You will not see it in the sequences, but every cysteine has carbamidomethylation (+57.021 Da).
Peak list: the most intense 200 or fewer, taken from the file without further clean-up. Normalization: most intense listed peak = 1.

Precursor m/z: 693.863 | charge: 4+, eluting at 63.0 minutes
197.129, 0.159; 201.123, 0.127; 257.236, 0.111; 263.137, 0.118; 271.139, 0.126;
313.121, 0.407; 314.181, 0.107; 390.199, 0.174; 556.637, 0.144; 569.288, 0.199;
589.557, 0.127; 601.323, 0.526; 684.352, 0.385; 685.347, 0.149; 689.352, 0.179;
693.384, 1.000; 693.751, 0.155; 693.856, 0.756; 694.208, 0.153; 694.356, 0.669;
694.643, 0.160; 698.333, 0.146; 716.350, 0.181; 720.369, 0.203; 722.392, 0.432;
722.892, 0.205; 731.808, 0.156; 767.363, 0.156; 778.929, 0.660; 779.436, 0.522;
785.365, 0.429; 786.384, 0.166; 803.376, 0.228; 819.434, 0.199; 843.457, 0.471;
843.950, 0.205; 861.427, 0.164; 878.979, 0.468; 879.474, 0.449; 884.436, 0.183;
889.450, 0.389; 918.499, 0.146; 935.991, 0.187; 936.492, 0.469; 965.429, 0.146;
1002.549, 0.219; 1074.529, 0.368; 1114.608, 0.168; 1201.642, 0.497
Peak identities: 390.199 y3 +NEK; 889.450 y7; 1002.549 y8 +I; 1201.642 y10 +AQ; 601.323 y10 2+; 722.392 y11 2+ +K(gg); 778.929 y12 2+ +L; 843.457 y13 2+ +E; 878.979 y14 2+ +A; 935.991 y15 2+ +N; 716.350 b6; 803.376 b7 +S; 786.384 b13 2+; 569.288 b5-H2O; 698.333 b6-H2O; 785.365 b7-H2O; 884.436 b8-H2O; 689.352 parent-H2O 4+; 693.856 parent 4+; 314.181 int(K(gg)A); 722.892 y11 2+ isotope; 779.436 y12 2+ isotope; 879.474 y14 2+ isotope
Top candidate: ESEKLESVNAELK(gg)AQIEELKNEK
Conf.: 99%
Modifications: a diglycine remnant of ubiquitin on K13 | Formula: C117H198N32O45 | Theoretical neutral mass: 2771.4189 Da | Matched intensity: 55% | Cleavages seen: 11 of 22 | Protein match: Cyclic AMP-dependent transcription factor ATF-3 (Atf3, Q60765) | Residues: 117-139 | Organism: Mus musculus

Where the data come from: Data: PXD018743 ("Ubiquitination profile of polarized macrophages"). Sample from Mus musculus. Experimental condition: material: macrophages; treatment: lipopolysaccharide; extract: K-ε-GG ubiquitin remnant peptide enrichment. Digest: trypsin. Instrument: Q Exactive; fragmentation: HCD.